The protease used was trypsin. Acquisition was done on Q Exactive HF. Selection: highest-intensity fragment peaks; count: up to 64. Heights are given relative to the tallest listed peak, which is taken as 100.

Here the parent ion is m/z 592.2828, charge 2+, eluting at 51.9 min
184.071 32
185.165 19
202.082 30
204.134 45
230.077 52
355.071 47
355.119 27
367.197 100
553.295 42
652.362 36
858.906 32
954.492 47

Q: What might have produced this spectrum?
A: NDSTNVSVYGK
Assignment confidence: 99%

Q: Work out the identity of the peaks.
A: 204.134: y2, 367.197: y3, 553.295: y5, 652.362: y6, 954.492: y9, 230.077: b2, 202.082: a2

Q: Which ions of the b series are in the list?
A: b2.

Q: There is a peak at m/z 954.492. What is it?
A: mz=954.492; ion=y9; description=the last 9 residues (STNVSVYGK), charge 1+

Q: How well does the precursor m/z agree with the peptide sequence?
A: Since the calculated m/z is 592.2831, the error works out to -0.5 ppm.

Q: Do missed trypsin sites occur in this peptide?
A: None present.